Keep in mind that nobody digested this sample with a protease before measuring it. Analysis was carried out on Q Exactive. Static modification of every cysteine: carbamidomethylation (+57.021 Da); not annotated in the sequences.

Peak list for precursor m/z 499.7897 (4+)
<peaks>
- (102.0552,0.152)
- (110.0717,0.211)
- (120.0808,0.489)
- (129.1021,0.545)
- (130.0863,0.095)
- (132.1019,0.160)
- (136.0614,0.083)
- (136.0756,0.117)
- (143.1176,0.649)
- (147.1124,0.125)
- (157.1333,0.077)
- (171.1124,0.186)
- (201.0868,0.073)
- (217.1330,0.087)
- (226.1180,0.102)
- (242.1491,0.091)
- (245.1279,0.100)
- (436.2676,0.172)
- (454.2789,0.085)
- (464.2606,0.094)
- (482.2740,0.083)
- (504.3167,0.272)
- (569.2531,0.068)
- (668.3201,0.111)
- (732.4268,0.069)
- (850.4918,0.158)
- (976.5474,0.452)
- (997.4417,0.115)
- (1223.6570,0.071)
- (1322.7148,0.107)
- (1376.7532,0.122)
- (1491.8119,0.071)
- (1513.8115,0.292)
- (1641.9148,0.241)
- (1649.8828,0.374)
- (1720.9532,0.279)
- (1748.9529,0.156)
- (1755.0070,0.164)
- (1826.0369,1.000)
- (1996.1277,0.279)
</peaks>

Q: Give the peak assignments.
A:
imm E 102.0552
imm H 110.0717
imm F 120.0808
y1-H2O 129.1021
y1-NH3 130.0863
a2 143.1176
y1 147.1124
b2 171.1124
internal PF-CO 217.1330
b3 242.1491
internal PF 245.1279
y4 504.3167
y6 732.4268
y8 976.5474
y12 1376.7532
y13 1513.8115
y14 1641.9148
y16 1826.0369
parent 1996.1277

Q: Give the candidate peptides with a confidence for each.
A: {"GLALKHANSKPFEVPFLK": "almost certain"}